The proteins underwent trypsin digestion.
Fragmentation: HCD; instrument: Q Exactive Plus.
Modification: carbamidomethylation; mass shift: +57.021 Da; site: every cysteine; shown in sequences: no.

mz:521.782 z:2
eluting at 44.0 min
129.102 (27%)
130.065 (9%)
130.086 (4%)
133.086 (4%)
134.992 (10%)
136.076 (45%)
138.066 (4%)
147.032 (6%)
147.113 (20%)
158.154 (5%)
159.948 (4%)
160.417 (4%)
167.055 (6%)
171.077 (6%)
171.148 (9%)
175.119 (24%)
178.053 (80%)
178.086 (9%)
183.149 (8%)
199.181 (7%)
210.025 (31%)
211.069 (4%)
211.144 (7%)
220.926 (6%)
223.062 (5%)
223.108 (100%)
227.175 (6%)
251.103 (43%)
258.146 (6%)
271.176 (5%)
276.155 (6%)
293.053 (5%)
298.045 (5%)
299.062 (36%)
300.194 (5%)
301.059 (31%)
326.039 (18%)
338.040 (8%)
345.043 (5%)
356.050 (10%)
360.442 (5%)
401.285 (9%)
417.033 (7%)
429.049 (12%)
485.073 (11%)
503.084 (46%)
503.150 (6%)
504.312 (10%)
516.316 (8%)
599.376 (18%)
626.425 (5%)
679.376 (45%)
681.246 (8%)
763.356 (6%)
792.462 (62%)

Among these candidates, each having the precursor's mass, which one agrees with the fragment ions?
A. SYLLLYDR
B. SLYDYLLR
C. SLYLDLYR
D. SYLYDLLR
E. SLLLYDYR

Choice D, SYLYDLLR. Matched ions (b and y): 4 for A, 3 for B, 2 for C, 6 for D and 1 for E.

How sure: 98%
Annotated peaks: {"136.08": "immonium Y", "175.12": "y1", "223.11": "a2", "251.10": "b2", "271.18": "y2-NH3", "401.29": "y3", "516.32": "y4", "679.38": "y5", "792.46": "y6"}